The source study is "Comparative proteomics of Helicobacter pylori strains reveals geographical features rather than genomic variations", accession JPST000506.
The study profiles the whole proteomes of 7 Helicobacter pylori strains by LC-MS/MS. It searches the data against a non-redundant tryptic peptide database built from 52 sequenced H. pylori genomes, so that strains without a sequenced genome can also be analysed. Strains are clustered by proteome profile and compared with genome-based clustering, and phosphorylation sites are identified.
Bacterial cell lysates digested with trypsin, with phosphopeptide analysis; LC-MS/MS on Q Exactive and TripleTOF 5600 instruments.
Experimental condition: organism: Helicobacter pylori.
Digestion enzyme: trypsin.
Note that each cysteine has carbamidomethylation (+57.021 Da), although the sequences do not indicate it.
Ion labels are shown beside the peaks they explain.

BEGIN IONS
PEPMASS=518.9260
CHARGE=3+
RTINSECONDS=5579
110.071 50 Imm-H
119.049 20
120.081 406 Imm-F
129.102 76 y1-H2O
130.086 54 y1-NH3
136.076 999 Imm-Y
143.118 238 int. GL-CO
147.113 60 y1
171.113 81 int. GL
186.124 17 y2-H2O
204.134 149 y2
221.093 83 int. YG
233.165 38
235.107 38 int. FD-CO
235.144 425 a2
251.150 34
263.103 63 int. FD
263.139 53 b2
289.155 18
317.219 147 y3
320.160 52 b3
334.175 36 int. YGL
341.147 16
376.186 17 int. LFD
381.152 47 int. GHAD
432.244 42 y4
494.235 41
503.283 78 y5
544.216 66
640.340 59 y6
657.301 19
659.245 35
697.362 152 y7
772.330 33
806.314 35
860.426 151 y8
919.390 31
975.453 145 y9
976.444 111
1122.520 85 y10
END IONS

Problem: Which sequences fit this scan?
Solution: {"VYGLFDYGHADLGK": "confident, 99%"}